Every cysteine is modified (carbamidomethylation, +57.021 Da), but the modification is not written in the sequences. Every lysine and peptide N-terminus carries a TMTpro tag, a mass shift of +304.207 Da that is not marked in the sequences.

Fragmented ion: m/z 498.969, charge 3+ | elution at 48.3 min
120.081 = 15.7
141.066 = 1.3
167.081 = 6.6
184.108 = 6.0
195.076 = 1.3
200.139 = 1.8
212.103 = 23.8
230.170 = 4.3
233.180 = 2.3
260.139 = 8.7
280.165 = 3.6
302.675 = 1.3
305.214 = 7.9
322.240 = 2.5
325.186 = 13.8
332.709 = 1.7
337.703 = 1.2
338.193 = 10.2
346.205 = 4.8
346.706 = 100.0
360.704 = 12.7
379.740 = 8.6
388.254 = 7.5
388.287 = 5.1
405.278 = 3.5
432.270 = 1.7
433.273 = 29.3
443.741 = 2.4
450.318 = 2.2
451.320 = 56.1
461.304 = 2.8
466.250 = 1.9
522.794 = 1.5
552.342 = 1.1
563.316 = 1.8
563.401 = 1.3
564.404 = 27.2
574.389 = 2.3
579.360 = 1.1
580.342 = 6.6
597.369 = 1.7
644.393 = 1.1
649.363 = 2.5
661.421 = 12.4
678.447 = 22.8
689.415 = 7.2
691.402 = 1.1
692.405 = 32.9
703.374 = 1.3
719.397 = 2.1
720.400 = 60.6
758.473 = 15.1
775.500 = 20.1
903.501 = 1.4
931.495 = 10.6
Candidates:
1) QFS[Dehydrated]APNLK (0.90)
Modified residues: dehydration on S3; Elemental formula: C57[13C]14H113N13[15N]4O17; Explained intensity: 66%; Bond coverage: 7 of 7; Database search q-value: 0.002; Species: Homo sapiens
Labelled peaks:
- 120.081: imm. F
- 141.066: internal S[Dehydrated]A
- 184.108: internal PN-CO
- 212.103: internal PN
- 305.214: whole tag
- 325.186: internal PNL
- 379.740: y4-NH3^2
- 388.254: y4^2
- 405.278: a1
- 433.273: b1
- 451.320: y1
- 552.342: a2
- 563.316: b2-NH3
- 564.404: y2
- 580.342: b2
- 649.363: b3
- 661.421: y3-NH3
- 678.447: y3
- 692.405: a4
- 703.374: b4-NH3
- 720.400: b4
- 758.473: y4-NH3
- 775.500: y4
- 903.501: a6
- 931.495: b6

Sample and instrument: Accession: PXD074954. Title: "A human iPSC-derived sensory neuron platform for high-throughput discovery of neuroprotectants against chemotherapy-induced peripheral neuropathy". Sample: Homo sapiens. Sample details: run type: fraction series; extract: Fe-NTA phosphopeptide enrichment; fraction: 19. Proteins were proteolysed with trypsin. Note that the data were acquired on Orbitrap Ascend with HCD fragmentation.